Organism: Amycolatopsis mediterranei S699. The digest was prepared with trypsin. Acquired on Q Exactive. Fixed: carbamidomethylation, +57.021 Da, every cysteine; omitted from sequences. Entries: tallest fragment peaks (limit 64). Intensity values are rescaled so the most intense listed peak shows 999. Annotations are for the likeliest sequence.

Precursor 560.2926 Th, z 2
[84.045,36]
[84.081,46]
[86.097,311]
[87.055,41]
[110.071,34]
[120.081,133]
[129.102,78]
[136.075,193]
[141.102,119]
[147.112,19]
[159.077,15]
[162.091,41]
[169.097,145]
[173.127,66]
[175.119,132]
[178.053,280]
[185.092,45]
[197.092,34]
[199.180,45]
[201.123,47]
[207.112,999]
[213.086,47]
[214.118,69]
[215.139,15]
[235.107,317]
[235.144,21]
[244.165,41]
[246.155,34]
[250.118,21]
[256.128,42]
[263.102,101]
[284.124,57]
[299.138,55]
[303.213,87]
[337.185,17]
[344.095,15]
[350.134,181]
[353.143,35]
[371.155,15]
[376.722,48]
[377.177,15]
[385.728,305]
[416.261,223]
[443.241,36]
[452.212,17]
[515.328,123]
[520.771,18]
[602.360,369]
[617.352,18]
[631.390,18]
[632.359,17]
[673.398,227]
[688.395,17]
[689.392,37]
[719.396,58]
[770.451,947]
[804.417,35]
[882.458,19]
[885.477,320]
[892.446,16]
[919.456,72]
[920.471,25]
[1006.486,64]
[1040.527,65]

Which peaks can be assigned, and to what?
175.12 y1+
246.16 y2+
416.26 y4+
515.33 y5+
602.36 y6+
673.40 y7+
770.45 y8+
385.73 y8++
885.48 y9+
443.24 y9++
235.11 b2+
350.13 b3+
376.72 y8-H2O++
207.11 a2+
141.10 int. PA-CO
159.08 int. AS
169.10 int. PA
185.09 int. DP-CO
213.09 int. DP
256.13 int. PAS
263.10 int. FD
284.12 int. DPA
371.16 int. DPAS
86.10 L/I immonium
120.08 F immonium

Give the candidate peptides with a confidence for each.
* SFDPASVGIAR 99%

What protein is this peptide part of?
Anthranilate phosphoribosyltransferase (trpD, A0A9R0NU66), residues 252 to 262.

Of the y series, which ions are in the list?
y1, y2, y4, y5, y6, y7, y8 and y9.

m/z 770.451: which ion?
At m/z 770.451: y8+, corresponding to the last 8 residues (PASVGIAR), charge 1+.